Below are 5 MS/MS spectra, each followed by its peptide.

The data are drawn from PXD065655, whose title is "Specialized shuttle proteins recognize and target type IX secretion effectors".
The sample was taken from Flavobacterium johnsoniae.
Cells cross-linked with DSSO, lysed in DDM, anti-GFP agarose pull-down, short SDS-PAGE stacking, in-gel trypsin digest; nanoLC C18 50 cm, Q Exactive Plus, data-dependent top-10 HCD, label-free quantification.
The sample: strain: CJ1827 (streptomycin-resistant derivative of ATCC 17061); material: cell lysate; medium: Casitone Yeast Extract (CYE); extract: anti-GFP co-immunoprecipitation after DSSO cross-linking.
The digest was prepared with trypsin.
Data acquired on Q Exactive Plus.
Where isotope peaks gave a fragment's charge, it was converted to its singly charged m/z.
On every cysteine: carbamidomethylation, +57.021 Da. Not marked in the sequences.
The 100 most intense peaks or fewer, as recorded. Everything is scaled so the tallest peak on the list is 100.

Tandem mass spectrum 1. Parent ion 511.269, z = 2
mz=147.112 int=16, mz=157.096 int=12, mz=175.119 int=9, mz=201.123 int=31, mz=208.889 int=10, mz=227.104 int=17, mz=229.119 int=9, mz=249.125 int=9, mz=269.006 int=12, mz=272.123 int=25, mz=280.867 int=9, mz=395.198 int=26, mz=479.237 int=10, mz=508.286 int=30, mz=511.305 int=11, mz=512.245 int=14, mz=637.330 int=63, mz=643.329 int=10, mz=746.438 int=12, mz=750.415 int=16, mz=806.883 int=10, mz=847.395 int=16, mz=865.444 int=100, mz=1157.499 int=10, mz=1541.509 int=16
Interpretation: GVDIELGYR
Est. probability: 99%
Formula: C45H72N12O15; Matched intensity: 64%; Stretches of unproven order: G1-V2, G7-Y8
Ions assigned: 175.119 is y1 | 395.198 is y3 | 508.286 is y4 | 637.330 is y5 | 750.415 is y6 | 865.444 is y7 | 157.096 is b2 | 272.123 is b3 | 201.123 is int DI-28 | 229.119 is int DI

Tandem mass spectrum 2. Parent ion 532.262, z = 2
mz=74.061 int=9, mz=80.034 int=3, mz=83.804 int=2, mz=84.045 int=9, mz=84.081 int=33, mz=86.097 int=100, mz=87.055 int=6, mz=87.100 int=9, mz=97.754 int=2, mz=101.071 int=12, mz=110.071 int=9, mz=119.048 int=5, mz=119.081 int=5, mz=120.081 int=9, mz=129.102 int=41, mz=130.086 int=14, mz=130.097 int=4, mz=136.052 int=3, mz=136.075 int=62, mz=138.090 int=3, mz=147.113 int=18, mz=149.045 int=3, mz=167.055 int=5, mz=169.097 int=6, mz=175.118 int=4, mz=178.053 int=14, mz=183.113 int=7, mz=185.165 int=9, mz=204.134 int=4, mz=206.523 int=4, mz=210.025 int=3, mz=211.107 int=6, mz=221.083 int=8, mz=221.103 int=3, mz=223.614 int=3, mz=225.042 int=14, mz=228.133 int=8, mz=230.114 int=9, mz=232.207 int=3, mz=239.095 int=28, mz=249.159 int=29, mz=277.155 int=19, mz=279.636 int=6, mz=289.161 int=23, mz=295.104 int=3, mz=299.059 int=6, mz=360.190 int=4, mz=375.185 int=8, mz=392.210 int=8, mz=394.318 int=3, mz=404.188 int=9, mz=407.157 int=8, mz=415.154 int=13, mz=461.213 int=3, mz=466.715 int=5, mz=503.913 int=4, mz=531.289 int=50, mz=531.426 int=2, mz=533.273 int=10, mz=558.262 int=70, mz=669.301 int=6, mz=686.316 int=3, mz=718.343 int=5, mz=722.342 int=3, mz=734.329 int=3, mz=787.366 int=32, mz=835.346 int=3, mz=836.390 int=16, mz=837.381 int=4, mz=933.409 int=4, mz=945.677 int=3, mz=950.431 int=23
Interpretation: IYTQPGDGGR
Est. probability: 99%
Formula: C45H70N14O16; Matched intensity: 51%; Stretches of unproven order: none
Ions assigned: 175.118 is y1 | 289.161 is y3 | 404.188 is y4 | 461.213 is y5 | 558.262 is y6 | 279.636 is y6^2+ | 686.316 is y7 | 787.366 is y8 | 950.431 is y9 | 277.155 is b2 | 669.301 is y7-17 | 933.409 is y9-17 | 466.715 is y9-18^2+ | 360.190 is b3-18 | 249.159 is a2 | 230.114 is int TQ | 74.061 is Imm-T | 84.045 is Imm-Q-17 | 86.097 is Imm-L/I | 101.071 is Imm-Q | 136.075 is Imm-Y | 87.100 is Imm-L/I isotope

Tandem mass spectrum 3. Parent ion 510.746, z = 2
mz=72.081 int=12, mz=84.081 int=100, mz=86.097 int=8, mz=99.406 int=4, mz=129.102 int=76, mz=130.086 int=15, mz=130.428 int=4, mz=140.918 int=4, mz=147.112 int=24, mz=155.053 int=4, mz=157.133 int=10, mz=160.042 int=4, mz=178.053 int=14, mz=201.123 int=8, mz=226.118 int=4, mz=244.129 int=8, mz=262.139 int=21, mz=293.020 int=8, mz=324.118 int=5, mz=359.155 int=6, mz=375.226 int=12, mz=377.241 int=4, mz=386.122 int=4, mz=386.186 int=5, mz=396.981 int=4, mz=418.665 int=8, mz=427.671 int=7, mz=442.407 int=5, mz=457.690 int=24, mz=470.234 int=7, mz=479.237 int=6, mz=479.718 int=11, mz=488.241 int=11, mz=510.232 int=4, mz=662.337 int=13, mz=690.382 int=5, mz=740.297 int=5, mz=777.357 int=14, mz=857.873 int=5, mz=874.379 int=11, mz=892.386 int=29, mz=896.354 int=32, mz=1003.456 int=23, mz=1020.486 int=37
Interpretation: KDDGTELDK
Est. probability: 99%
Formula: C41H69N11O19; Matched intensity: 60%; Stretches of unproven order: G4-E6
Ions assigned: 147.112 is y1 | 262.139 is y2 | 375.226 is y3 | 662.337 is y6 | 777.357 is y7 | 892.386 is y8 | 244.129 is b2 | 359.155 is b3 | 874.379 is b8 | 129.102 is y1-18 | 130.086 is y1-17 | 226.118 is b2-18 | 1020.486 is precursor | 84.081 is Imm-K-17 | 86.097 is Imm-L/I

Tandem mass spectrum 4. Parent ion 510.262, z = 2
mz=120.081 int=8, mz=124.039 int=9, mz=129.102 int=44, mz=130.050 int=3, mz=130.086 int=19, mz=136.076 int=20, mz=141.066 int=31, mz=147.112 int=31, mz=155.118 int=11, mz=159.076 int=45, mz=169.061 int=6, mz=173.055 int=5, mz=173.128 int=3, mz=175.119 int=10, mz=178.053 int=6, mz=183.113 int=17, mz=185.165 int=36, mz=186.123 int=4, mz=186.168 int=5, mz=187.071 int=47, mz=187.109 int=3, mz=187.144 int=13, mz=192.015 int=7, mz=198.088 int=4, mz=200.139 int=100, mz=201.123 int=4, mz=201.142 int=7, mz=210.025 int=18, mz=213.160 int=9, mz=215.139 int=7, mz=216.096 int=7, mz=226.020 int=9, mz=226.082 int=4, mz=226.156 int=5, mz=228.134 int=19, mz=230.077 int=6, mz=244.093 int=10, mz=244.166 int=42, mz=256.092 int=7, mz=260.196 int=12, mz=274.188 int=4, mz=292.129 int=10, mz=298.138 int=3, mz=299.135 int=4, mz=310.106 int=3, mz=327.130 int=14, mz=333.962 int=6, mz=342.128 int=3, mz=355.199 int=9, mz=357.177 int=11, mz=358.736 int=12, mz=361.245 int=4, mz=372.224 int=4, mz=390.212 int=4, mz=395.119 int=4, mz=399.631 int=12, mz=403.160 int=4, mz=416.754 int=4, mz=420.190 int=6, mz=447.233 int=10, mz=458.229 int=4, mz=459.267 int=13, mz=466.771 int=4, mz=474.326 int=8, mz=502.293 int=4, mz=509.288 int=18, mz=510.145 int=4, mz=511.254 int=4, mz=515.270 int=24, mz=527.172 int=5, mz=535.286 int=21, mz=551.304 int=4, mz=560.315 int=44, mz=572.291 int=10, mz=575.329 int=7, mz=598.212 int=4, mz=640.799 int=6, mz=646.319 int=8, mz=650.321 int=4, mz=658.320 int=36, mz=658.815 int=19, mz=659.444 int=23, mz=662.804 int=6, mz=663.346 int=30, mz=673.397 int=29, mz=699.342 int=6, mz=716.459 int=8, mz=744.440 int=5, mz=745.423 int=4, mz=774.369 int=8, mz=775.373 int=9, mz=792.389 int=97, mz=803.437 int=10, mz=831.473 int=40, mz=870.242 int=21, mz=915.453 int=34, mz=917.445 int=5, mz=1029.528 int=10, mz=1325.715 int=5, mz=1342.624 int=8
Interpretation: NLEQYQPK
Est. probability: 99%
Formula: C45H70N12O15; Matched intensity: 34%; Stretches of unproven order: N1-L2
Ions assigned: 147.112 is y1 | 244.166 is y2 | 372.224 is y3 | 535.286 is y4 | 663.346 is y5 | 792.389 is y6 | 228.134 is b2 | 357.177 is b3 | 129.102 is y1-18 | 130.086 is y1-17 | 226.156 is y2-18 | 355.199 is y3-17 | 646.319 is y5-17 | 200.139 is a2 | 420.190 is int QYQ | 136.076 is Imm-Y | 201.142 is a2 isotope

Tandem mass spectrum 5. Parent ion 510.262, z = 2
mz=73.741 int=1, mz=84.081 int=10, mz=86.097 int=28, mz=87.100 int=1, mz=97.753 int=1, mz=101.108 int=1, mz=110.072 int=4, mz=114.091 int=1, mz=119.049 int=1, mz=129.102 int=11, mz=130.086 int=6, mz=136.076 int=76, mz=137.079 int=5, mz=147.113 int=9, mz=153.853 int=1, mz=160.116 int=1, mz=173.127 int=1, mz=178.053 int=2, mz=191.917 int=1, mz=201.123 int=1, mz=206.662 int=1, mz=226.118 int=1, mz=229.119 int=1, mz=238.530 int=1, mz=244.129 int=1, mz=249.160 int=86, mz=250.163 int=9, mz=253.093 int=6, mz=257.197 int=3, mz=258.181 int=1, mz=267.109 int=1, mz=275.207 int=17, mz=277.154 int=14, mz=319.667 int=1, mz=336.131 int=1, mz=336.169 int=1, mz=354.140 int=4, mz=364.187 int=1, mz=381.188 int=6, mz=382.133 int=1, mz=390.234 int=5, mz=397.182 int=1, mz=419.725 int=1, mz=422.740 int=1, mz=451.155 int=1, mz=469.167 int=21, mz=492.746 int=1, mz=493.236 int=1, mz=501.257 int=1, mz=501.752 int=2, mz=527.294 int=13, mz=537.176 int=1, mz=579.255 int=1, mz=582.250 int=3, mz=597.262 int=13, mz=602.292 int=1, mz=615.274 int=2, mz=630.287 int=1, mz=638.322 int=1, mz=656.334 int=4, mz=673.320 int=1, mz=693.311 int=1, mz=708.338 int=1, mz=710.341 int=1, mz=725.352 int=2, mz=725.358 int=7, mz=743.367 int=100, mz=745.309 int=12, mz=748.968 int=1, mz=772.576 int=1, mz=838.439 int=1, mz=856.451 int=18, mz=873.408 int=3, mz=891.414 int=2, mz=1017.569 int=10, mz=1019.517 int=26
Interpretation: YISEHDKK
Est. probability: 99%
Formula: C45H70N12O15; Matched intensity: 92%; Stretches of unproven order: none
Ions assigned: 147.113 is y1 | 275.207 is y2 | 390.234 is y3 | 527.294 is y4 | 656.334 is y5 | 743.367 is y6 | 856.451 is y7 | 277.154 is b2 | 364.187 is b3 | 630.287 is b5 | 745.309 is b6 | 873.408 is b7 | 129.102 is y1-18 | 130.086 is y1-17 | 257.197 is y2-18 | 258.181 is y2-17 | 638.322 is y5-18 | 319.667 is y5-18^2+ | 725.358 is y6-18 | 838.439 is y7-18 | 419.725 is y7-18^2+ | 249.160 is a2 | 602.292 is a5 | 501.257 is precursor-18^2+ | 501.752 is precursor-17^2+ | 1019.517 is precursor | 173.127 is int IS-28 | 201.123 is int IS | 244.129 is int DK | 253.093 is int HD | 267.109 is int EH | 336.131 is int SEH-18 | 354.140 is int SEH | 381.188 is int HDK | 382.133 is int EHD | 469.167 is int SEHD | 84.081 is Imm-K-17 | 86.097 is Imm-L/I | 101.108 is Imm-K | 110.072 is Imm-H | 136.076 is Imm-Y | 87.100 is Imm-L/I isotope | 137.079 is Imm-Y isotope | 250.163 is a2 isotope